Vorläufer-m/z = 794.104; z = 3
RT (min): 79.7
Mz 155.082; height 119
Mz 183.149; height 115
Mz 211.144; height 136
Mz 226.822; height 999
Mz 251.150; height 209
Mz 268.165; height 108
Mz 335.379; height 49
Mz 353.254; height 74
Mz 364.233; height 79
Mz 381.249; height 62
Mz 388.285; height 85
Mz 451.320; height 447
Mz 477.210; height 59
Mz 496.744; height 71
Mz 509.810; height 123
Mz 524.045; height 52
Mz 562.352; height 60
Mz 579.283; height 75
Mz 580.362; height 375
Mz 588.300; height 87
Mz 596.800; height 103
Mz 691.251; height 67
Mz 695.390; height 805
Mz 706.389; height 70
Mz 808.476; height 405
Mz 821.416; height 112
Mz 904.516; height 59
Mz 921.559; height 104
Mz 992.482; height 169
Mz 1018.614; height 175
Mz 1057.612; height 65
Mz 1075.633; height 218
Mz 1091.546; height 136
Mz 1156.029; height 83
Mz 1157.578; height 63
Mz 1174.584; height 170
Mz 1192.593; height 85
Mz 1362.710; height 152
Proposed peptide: LHIGDGLDNGVTIGPLIDEK(+304.21)
Probability: 0.99
Modifications: a TMTpro tag on K20
Molecular formula: C99[13C]7H175N25[15N]2O34
Calculated monoisotopic mass: 2379.2970 Da
Share of listed intensity explained: 73%
Annotated peaks: 695.390 y3, 451.320 y1, 808.476 y4, 580.362 y2, 1075.633 y7, 251.150 b2, 1018.614 y6, 1174.584 b12-H2O, 992.482 b10, 1362.710 b14, 211.144 int(PL), 1091.546 b11, 509.810 y6^2+, 155.082 int(GP), 183.149 int(PL-CO), 821.416 b8, 268.165 int(IGP), 921.559 y5, 596.800 b12^2+, 1192.593 b12, 364.233 b3, 496.744 b10^2+, 706.389 b7, 1057.612 y7-H2O, 381.249 int(IGPL), 562.352 y2-H2O

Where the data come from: Peptides were produced with trypsin as the protease. Instrument for these spectra: Orbitrap Fusion Lumos.